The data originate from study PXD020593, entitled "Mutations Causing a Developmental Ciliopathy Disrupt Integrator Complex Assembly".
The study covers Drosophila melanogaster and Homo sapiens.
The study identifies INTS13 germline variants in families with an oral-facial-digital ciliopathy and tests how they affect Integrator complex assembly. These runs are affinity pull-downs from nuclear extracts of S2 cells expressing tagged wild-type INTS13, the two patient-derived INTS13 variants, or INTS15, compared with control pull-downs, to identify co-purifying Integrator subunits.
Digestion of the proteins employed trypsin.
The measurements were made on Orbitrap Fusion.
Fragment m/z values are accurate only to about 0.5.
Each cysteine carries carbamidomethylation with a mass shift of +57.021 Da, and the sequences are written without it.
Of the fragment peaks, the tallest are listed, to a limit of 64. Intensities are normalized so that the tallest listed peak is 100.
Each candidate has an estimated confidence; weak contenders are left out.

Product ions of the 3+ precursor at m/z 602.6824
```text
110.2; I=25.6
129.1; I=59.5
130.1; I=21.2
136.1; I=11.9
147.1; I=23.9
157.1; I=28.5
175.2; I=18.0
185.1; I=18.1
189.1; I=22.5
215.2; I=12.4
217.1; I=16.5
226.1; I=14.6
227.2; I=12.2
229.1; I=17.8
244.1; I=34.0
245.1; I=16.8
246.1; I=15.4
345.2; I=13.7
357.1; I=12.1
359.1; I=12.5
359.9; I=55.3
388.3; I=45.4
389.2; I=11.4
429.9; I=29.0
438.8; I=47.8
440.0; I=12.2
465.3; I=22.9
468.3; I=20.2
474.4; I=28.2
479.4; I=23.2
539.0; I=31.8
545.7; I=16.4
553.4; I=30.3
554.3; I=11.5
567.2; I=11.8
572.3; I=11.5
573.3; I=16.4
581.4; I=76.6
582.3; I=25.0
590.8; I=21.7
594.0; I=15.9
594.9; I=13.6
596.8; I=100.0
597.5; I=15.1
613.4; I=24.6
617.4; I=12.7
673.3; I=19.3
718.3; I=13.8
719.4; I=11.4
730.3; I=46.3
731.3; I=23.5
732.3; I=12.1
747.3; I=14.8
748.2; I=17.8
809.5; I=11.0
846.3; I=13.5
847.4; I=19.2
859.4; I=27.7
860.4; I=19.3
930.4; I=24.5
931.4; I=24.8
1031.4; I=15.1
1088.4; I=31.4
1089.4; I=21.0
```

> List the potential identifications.
#1 RVIVIHGTAEGTQVVAR - 99%

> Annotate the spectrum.
ion	m/z
precursor-H2O³⁺	596.8
b5	581.4
a1	129.1
b6²⁺ or b10³⁺	359.9
b8²⁺	438.8
y7	730.3
b7²⁺	388.3
b10²⁺	539.0
y11	1088.4
a5	553.4
b9²⁺	474.4
y8	859.4
b5 M+1	582.3
y12²⁺	613.4
y9	930.4
b9-H2O²⁺	465.3
y11 M+1	1089.4
b4	468.3
y8 M+1	860.4
y6	673.3
b3²⁺	185.1
y1	175.2
y2	246.1
y10	1031.4
y3	345.2
b11²⁺	567.2
y5	572.3